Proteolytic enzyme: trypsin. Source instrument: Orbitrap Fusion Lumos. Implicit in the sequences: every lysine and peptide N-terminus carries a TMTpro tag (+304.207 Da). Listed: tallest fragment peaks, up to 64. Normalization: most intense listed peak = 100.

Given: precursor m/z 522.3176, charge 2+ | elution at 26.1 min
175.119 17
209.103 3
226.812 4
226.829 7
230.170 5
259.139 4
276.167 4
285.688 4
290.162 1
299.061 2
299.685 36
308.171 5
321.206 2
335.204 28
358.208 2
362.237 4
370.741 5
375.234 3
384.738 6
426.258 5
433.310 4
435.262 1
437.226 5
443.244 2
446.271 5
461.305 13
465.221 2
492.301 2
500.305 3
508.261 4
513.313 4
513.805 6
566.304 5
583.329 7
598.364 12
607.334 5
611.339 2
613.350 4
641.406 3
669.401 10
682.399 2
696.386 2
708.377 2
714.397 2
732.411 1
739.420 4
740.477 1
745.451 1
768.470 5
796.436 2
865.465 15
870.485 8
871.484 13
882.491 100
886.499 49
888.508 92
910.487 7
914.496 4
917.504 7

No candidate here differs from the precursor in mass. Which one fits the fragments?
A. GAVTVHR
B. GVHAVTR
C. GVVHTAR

B: GVHAVTR. The b and y ions that match come to 4 for A, 14 for B and 6 for C.

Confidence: secure, 99%
Fragment annotation:
m/z 175.119: y1
m/z 259.139: y2-NH3
m/z 276.167: y2
m/z 308.171: VHA internal
m/z 335.204: b4^2
m/z 358.208: y3-NH3
m/z 362.237: b1
m/z 375.234: y3
m/z 384.738: b5^2
m/z 426.258: b6-H2O^2
m/z 433.310: a2
m/z 435.262: b6^2
m/z 446.271: y4
m/z 461.305: b2
m/z 513.313: p-H2O^2
m/z 513.805: p-NH3^2
m/z 566.304: y5-NH3
m/z 583.329: y5
m/z 598.364: b3
m/z 641.406: a4
m/z 669.401: b4
m/z 682.399: y6
m/z 740.477: a5
m/z 768.470: b5